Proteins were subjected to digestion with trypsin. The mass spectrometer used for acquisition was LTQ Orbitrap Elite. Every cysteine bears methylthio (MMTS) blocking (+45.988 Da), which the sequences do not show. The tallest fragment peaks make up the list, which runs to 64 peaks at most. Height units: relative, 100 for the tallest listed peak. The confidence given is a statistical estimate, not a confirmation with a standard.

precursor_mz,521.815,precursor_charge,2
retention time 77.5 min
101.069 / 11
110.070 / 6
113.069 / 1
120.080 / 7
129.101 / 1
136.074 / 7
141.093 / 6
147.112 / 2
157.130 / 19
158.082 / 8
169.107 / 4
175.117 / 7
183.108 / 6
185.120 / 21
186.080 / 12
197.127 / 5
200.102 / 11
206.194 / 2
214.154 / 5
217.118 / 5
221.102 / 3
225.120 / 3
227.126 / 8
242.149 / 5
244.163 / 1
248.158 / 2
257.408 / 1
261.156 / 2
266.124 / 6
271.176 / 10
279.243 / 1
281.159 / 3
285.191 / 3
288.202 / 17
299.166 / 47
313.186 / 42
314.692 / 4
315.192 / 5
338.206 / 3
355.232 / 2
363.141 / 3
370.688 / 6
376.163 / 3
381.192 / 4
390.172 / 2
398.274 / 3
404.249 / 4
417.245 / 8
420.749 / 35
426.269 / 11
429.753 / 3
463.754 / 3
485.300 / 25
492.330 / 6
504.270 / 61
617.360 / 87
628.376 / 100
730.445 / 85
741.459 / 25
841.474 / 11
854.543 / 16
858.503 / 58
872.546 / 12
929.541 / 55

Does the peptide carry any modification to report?
No reportable modification.

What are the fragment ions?
175.117	y1 +R
288.202	y2 +I
417.245	y3 +E
504.270	y4 +S
617.360	y5 +L
730.445	y6 +L
858.503	y7 +Q
429.753	y7^2
929.541	y8 +A
313.186	b3 +IAQ
426.269	b4 +L
271.176	y2-NH3
841.474	y7-NH3
420.749	y7-H2O^2
285.191	a3
398.274	a4
200.102	internal AQ
214.154	internal QL-CO
242.149	internal QL
355.232	internal QLL
101.069	imm. Q

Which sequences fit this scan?
IAQLLSEIR - 99%